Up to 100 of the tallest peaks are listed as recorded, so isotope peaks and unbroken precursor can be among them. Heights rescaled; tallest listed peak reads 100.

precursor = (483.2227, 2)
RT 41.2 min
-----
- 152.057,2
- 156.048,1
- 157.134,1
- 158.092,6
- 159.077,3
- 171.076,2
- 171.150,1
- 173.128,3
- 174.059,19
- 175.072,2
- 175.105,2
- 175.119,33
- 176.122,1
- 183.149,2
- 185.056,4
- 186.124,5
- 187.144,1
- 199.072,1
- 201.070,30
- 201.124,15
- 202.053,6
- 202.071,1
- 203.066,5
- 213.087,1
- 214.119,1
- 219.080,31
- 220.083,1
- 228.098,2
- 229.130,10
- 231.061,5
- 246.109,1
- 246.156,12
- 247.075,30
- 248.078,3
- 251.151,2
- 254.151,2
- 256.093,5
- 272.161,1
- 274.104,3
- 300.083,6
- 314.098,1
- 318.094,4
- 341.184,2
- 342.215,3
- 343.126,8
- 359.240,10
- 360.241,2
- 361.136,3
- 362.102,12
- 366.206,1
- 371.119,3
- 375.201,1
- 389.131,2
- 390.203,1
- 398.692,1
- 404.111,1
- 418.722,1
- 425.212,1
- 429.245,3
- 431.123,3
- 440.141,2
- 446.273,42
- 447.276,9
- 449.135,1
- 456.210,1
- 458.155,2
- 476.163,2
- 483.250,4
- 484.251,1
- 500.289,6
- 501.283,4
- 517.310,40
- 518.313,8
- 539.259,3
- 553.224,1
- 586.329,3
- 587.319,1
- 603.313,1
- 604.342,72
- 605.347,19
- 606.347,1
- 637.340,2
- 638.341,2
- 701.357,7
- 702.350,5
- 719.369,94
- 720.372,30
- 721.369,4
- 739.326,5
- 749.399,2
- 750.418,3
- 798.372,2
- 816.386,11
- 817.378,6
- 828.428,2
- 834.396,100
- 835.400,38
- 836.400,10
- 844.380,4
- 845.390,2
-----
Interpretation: MDDSASIAR (almost certain)
Modified residues: none
Error: +2.5 ppm
Cleavages seen: 8 of 8
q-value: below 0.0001
Measured neutral mass: 964.431 Da
Order taken from the database: none
Assigned peaks: {"158.092": "y1-NH3+", "159.077": "int SA", "173.128": "int SI-CO", "175.072": "int DS-CO", "175.119": "y1+", "176.122": "y1+ iso1", "185.056": "int DS-H2O", "201.124": "int SI", "203.066": "int DS", "219.080": "a2+", "220.083": "a2+ iso1", "228.098": "int SAS-H2O", "229.130": "y2-NH3+", "231.061": "int DD", "246.109": "int SAS", "246.156": "y2+", "247.075": "b2+", "248.078": "b2+ iso1", "254.151": "int ASI-H2O", "256.093": "int DSA-H2O", "272.161": "int ASI", "274.104": "int DSA", "300.083": "int DDS-H2O", "318.094": "int DDS", "342.215": "y3-NH3+", "359.240": "y3+", "360.241": "y3+ iso1", "361.136": "int DSAS", "362.102": "b3+", "389.131": "int DDSA", "429.245": "y4-NH3+", "431.123": "b4-H2O+", "446.273": "y4+", "447.276": "y4+ iso1", "449.135": "b4+", "517.310": "y5+", "518.313": "y5+ iso1", "586.329": "y6-H2O+", "587.319": "y6-NH3+", "604.342": "y6+", "605.347": "y6+ iso1", "606.347": "y6+ iso2", "701.357": "y7-H2O+", "719.369": "y7+", "720.372": "y7+ iso1", "721.369": "y7+ iso2", "816.386": "y8-H2O+", "817.378": "y8-NH3+", "834.396": "y8+", "835.400": "y8+ iso1", "836.400": "y8+ iso2"}

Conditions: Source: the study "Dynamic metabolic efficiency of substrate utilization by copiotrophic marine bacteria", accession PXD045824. Organisms in this study: Alteromonas macleodii and Ruegeria pomeroyi DSS-3. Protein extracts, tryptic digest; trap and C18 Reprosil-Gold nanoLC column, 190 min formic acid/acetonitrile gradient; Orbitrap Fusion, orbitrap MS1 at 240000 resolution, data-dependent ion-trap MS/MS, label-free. The sample: strain: DSS-3; material: cells; medium: acetate. Enzyme: trypsin. These spectra were measured on Orbitrap Fusion.